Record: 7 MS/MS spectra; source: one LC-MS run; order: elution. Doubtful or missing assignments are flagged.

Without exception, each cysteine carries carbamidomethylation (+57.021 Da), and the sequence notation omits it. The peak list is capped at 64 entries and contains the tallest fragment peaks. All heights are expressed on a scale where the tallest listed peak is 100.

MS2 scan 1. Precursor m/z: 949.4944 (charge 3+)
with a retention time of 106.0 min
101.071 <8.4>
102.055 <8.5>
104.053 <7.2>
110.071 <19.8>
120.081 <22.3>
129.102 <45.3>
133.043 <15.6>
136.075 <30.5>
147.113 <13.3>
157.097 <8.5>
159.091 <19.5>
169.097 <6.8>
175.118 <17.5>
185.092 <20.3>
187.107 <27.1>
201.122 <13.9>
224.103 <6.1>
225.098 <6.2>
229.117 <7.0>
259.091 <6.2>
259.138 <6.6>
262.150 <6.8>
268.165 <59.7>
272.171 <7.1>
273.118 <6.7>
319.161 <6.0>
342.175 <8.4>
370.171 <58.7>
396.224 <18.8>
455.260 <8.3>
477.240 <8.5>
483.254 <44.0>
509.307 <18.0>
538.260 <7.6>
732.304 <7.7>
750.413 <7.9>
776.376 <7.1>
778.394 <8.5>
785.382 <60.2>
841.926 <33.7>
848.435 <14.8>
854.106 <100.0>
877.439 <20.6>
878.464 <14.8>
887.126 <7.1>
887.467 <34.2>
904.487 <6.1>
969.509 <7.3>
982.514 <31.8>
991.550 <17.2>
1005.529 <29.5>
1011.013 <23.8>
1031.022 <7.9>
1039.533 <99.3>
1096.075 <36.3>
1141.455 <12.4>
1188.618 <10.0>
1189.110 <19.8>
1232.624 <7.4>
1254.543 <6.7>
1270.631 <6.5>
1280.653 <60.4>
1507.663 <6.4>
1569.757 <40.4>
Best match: VSVPSGQIGGPIALPSDHQTGGLSIGASSR picked at isotope +1 (prob. 80%) / VSVPSGQ(deam)IGGPIALPSDHQTGGLSIGASSR (prob. 10%)
Protein: Ubinuclein-1 (UBN1, Q9NPG3)
Explained peaks (top candidate):
175.118	y1+
262.150	y2+
477.240	y5+
904.487	y10+
1005.529	y11+
1569.757	y16+
785.382	y16++
841.926	y17++
877.439	y18++
982.514	y20++
1011.013	y21++
1039.533	y22++
1096.075	y23++
1188.618	y25++
1280.653	y27++
854.106	y27+++
887.126	y28+++
187.107	b2+
776.376	y16-H2O++
1031.022	y22-NH3++
169.097	b2-H2O+
268.165	b3-H2O+
750.413	b8-H2O+
848.435	b18-NH3++
157.097	int(PS-CO)
185.092	int(PS)
201.122	int(LS)
273.118	int(SGQ)
370.171	int(PSGQ)
483.254	int(PSGQI)
101.071	immonium Q
110.071	immonium H
887.467	y28+++ isotope
1189.110	y25++ isotope

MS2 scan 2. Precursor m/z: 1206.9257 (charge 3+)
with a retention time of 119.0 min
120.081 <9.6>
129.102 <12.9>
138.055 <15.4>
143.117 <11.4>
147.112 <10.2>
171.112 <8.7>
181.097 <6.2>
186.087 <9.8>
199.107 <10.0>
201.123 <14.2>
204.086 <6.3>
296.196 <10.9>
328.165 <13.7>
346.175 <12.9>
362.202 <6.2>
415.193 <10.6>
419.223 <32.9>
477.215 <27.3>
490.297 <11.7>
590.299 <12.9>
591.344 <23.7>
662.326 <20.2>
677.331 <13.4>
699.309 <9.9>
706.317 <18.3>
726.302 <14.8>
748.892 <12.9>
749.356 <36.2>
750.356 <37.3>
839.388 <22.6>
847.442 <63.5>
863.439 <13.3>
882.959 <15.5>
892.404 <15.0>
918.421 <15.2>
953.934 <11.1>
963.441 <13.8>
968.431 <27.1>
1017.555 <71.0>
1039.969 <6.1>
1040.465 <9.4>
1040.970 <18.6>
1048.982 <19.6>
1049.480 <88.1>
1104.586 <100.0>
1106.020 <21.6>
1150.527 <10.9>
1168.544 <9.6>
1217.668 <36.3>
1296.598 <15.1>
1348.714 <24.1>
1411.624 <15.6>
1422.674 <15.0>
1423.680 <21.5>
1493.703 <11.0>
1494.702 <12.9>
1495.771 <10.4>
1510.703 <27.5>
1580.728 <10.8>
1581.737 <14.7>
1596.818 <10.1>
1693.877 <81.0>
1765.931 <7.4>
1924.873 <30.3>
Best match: GISEDSHLESLQDVGQSAAPTFMISPETVTGTGKK picked at isotope +1 (prob. 90%)
Mods: none
Protein: Microtubule-associated protein 4 (MAP4, P27816)
Stretches of unproven order: G1-I2, S3-H7, S10-L11, G15-A18, P26-V29, G31-K34
Explained peaks:
147.112	y1+
490.297	y5+
591.344	y6+
1017.555	y10+
1104.586	y11+
1217.668	y12+
1348.714	y13+
1495.771	y14+
1596.818	y15+
1693.877	y16+
847.442	y16++
882.959	y17++
171.112	b2+
726.302	b7+
839.388	b8+
968.431	b9+
1168.544	b11+
1296.598	b12+
1411.624	b13+
706.317	b13++
1510.703	b14+
1924.873	b19+
129.102	y1-H2O+
1150.527	b11-H2O+
918.421	b18-H2O++
953.934	b19-H2O++
143.117	a2+
181.097	int(PT-H2O)
186.087	int(GQ)
199.107	int(PT)
201.123	int(IS)
328.165	int(PTF-H2O)
346.175	int(PTF)
477.215	int(PTFM)
590.299	int(PTFMI)
677.331	int(PTFMIS)
120.081	immonium F

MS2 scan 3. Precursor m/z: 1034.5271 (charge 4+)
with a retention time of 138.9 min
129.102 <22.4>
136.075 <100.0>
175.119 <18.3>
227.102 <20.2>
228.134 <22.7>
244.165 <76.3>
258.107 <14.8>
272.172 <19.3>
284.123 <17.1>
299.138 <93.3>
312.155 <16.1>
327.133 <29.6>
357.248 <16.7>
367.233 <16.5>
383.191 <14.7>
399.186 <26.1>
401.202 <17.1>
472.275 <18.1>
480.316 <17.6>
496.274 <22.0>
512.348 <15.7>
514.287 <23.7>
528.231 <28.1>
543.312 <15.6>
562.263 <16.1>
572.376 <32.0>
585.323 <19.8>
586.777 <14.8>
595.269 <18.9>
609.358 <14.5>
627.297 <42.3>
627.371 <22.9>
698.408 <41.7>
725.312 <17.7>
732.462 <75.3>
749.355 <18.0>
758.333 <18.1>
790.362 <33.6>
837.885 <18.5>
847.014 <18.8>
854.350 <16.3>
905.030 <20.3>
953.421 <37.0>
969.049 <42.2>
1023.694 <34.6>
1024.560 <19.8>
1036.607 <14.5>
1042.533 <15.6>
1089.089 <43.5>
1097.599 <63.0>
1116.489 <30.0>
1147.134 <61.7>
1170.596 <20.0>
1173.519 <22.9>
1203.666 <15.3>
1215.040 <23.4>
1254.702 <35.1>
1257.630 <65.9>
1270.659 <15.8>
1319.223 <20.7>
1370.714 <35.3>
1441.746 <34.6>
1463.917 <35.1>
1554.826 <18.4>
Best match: YYPTAEEVYGPEVETIVQEEDTQPLTEPIIKPVKTK picked at isotope +1 (prob. 85%)
Mods: none
Protein: 116 kDa U5 small nuclear ribonucleoprotein component (EFTUD2, Q15029)
Stretches of unproven order: P3-E6, G10-T15, Q18-E19, E20-D21, T22-Q23, P24-E27, P28-K31, P32-K36
Explained peaks:
572.376	y5+
1023.694	y9+
512.348	y9++
1463.917	y13+
732.462	y13++
847.014	y15++
969.049	y17++
1097.599	y19++
1147.134	y20++
1203.666	y21++
327.133	b2+
725.312	b6+
854.350	b7+
953.421	b8+
1116.489	b9+
129.102	y1-H2O+
1024.560	y18-H2O++
1089.089	y19-NH3++
299.138	a2+
227.102	int(PE)
228.134	int(VQ)
258.107	int(QE)
284.123	int(GPE)
383.191	int(GPEV)
399.186	int(PTAE)
528.231	int(PTAEE)
627.297	int(PTAEEV)
136.075	immonium Y

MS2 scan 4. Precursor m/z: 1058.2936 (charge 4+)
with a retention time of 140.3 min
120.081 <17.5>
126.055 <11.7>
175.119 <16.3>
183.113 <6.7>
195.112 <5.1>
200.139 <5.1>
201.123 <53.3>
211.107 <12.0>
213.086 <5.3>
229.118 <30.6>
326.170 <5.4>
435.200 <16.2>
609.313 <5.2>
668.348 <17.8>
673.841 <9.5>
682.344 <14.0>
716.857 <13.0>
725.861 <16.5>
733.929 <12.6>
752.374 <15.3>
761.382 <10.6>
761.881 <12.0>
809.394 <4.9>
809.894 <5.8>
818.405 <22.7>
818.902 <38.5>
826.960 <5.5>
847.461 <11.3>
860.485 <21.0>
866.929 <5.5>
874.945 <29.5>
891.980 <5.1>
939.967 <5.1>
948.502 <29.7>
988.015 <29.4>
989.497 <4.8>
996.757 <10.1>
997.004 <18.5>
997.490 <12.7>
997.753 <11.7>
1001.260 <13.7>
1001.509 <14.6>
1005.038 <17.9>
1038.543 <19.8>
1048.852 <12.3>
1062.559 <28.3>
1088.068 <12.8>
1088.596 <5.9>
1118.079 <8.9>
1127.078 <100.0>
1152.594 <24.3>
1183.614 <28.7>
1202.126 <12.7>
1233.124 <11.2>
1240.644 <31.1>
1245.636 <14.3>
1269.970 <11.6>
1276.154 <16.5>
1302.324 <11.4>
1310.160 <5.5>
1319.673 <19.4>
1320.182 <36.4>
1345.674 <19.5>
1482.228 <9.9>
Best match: EVPPPPKETLPDSGFSANIEDINEADLVRPLLPKDMER picked at isotope +1 (prob. 90%)
Mods: none
Protein: Protein SON (SON, P18583)
Stretches of unproven order: E1-V2, P4-L10, P11-F15, N23-E24, A25-D26, L27-D35, M36-E37
Explained peaks:
175.119	y1+
435.200	y3+
733.929	y12++
826.960	y14++
948.502	y16++
1005.038	y17++
1062.559	y18++
1127.078	y19++
1183.614	y20++
1240.644	y21++
1276.154	y22++
1319.673	y23++
229.118	b2+
326.170	b3+
1088.596	b10+
1118.079	y19-H2O++
211.107	b2-H2O+
866.929	b17-NH3++
201.123	a2+
195.112	int(PP)
213.086	int(PD)
120.081	immonium F
1320.182	y23++ isotope

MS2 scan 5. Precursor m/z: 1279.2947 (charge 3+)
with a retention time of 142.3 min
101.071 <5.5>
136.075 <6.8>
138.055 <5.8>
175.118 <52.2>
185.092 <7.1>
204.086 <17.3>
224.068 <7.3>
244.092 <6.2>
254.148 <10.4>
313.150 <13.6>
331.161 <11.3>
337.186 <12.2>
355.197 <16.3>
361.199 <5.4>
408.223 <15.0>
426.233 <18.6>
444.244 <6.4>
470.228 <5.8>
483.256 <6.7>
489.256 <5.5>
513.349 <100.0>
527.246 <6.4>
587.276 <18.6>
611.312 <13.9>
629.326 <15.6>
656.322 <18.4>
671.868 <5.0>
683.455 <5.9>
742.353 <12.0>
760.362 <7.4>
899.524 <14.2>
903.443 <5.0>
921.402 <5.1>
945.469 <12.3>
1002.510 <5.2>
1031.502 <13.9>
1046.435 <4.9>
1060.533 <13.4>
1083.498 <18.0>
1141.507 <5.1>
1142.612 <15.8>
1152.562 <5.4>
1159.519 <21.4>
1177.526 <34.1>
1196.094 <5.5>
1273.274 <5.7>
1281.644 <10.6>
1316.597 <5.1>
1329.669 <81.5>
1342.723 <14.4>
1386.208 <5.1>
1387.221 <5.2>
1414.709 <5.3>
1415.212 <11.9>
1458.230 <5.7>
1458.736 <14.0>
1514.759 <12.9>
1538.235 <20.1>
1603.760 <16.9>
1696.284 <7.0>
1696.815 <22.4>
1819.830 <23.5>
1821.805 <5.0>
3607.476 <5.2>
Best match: LGTTAGQMCSGLPGLSSVDINNFGDSINESEGIPLKR picked at isotope +1 (prob. 90%)
Mods: only the fixed ones
Protein: Proliferation marker protein Ki-67 (MKI67, P46013)
Stretches of unproven order: L1-A5, G6-Q7, P13-L15, S17-I20, N21-F23, G24-D25, S26-I27, N28-E29, S30-E31, G32-I33, P34-K36
Explained peaks:
175.118	y1+
513.349	y4+
683.455	y6+
899.524	y8+
1142.612	y10+
1342.723	y12+
671.868	y12++
1514.759	y14+
945.469	y17++
1152.562	y21++
1196.094	y22++
1329.669	y25++
1386.208	y26++
1414.709	y27++
1458.230	y28++
1538.235	y29++
1603.760	y30++
1696.284	y32++
444.244	b5+
629.326	b7+
760.362	b8+
1177.526	b12+
254.148	b3-H2O+
355.197	b4-H2O+
426.233	b5-H2O+
483.256	b6-H2O+
611.312	b7-H2O+
742.353	b8-H2O+
1046.435	b11-H2O+
1159.519	b12-H2O+
1273.274	parent-NH3+++
244.092	int(NE)
331.161	int(GTTA)
101.071	immonium Q
1415.212	y27++ isotope
1458.736	y28++ isotope

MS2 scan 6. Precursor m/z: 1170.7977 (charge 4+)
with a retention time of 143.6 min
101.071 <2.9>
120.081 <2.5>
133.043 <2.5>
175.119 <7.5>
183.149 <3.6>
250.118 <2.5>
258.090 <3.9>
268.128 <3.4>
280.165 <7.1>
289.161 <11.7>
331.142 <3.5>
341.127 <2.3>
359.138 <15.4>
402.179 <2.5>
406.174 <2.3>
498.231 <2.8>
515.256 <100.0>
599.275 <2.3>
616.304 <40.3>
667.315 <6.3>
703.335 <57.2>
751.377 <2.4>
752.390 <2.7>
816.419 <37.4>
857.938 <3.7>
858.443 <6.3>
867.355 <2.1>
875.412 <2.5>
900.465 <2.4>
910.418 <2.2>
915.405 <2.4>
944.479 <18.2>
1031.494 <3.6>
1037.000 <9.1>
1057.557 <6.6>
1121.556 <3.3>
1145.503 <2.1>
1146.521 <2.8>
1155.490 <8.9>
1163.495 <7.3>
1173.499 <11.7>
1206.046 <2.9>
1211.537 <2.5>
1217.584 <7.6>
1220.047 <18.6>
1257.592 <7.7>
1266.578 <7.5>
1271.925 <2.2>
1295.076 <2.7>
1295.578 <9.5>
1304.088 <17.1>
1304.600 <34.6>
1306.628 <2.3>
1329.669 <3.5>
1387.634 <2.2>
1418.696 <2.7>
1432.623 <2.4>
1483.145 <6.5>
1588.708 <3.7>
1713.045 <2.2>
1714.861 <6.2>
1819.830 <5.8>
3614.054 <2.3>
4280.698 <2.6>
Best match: EWGNKPSDCVPYKDEELYDLPAPCTPLSLSCLQLSTPENR picked at isotope +1 (prob. 90%)
Mods: only the fixed ones
Protein: ORC ubiquitin ligase 1 (OBI1, Q5W0B1)
Stretches of unproven order: E1-V10, P11-D19, P21-A22, P23-C24, P26-L29, P37-E38
Explained peaks:
175.119	y1+
289.161	y2+
515.256	y4+
616.304	y5+
703.335	y6+
816.419	y7+
944.479	y8+
1057.557	y9+
1217.584	y10+
1304.600	y11+
1714.861	y15+
857.938	y15++
1037.000	y18++
1173.499	b10+
1163.495	b19++
1220.047	b20++
1304.088	b22++
1432.623	b24++
1483.145	b25++
498.231	y4-NH3+
599.275	y5-NH3+
1155.490	b10-H2O+
1211.537	b20-NH3++
1295.076	b22-H2O++
1295.578	b22-NH3++
1145.503	a10+
258.090	int(PC)
341.127	int(PCT-H2O)
359.138	int(PCT)
402.179	int(CLQ)
101.071	immonium Q
133.043	immonium C(cam)
858.443	y15++ isotope

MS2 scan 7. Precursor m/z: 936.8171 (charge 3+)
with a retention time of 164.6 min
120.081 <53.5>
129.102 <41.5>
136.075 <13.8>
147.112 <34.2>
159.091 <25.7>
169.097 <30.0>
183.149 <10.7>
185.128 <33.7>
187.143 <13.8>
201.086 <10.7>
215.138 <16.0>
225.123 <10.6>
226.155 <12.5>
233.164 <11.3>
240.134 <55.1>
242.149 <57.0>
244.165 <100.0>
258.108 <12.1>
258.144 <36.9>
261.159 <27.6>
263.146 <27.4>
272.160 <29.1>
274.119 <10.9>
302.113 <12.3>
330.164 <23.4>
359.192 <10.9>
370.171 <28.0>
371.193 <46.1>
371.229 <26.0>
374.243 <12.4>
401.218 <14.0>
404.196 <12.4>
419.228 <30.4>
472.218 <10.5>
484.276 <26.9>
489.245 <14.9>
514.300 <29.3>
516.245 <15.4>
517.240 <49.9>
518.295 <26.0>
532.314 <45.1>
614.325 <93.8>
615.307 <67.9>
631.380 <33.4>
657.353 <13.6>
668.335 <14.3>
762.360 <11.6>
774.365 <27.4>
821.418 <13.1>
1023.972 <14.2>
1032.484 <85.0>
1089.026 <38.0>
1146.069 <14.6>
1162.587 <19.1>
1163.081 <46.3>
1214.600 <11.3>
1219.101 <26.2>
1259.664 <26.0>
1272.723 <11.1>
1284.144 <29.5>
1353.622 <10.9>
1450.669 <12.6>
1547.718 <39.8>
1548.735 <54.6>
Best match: VSALFLLPASNFPPPHLEDNMLCPK picked at isotope +1 (prob. 90%)
Mods: only the fixed ones
Protein: Developmental pluripotency-associated protein 4 (DPPA4, Q7L190)
Stretches of unproven order: V1-A3, P8-F12, P15-D19, N20-M21
Explained peaks:
147.112	y1+
244.165	y2+
404.196	y3+
762.360	y6+
1353.622	y11+
1450.669	y12+
1547.718	y13+
774.365	y13++
1032.484	y18++
1089.026	y19++
1219.101	y21++
258.144	b3+
371.229	b4+
518.295	b5+
631.380	b6+
1146.069	b21++
129.102	y1-H2O+
226.155	y2-H2O+
1023.972	y18-NH3++
169.097	b2-H2O+
240.134	b3-H2O+
272.160	int(SAL)
370.171	int(PASN)
374.243	int(LFL)
419.228	int(SALF)
517.240	int(PASNF)
120.081	immonium F

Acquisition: The specimen is from Homo sapiens. Experimental condition: method: strong cation exchange fractionation; extract: strong cation exchange peptide fraction; fraction: SCX fraction 5. Digestion protease: trypsin. Spectra were acquired by HCD fragmentation.